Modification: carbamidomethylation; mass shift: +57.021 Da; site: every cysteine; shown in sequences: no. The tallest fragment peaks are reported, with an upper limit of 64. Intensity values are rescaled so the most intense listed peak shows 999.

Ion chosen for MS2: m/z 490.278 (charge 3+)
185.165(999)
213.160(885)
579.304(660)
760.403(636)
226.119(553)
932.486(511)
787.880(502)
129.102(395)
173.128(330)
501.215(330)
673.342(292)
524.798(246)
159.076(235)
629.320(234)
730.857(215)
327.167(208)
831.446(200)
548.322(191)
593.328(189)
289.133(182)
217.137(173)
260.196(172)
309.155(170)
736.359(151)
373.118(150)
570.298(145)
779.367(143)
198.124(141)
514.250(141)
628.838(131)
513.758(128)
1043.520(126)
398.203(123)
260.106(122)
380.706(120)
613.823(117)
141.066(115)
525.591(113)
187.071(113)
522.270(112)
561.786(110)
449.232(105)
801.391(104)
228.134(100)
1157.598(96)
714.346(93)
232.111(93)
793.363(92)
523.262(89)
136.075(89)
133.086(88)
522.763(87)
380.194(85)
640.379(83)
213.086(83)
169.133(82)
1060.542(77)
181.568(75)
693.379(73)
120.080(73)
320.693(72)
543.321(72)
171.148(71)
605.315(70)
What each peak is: 260.196 y2, 548.322 y4, 760.403 y6, 380.706 y6^2, 831.446 y7, 932.486 y8, 1060.542 y9, 1157.598 y10, 579.304 y10^2, 628.838 y11^2, 213.160 b2, 605.315 b11^2, 1043.520 y9-NH3, 522.270 y9-NH3^2, 570.298 y10-H2O^2, 185.165 a2, 198.124 PQ-CO internal, 213.086 PD internal, 226.119 PQ internal, 289.133 CK internal, 309.155 PQT-H2O internal, 327.167 PQT internal, 373.118 PDC internal, 398.203 PQTA internal, 501.215 PDCK internal
Leading candidate: IVVPQTAPDCKKL (prob. 99%)
Modifications: only the fixed ones
Chemical formula: C65H113N17O19S
Calculated mass: 1467.8119 Da
Backbone bonds with an ion: 8 of 12
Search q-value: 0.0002
Protein match: Serine racemase (SRR, Q9GZT4)
Protein positions: 104-116
Measured neutral mass: 1467.812 Da
Order not fixed by the main ion series: I1-V2, P8-D9, C10-K11, K12-L13

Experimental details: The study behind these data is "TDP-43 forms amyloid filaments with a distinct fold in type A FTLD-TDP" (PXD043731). Sample: Homo sapiens. Proteins were cut into peptides with chymotrypsin. Instrument: Orbitrap Eclipse, HCD.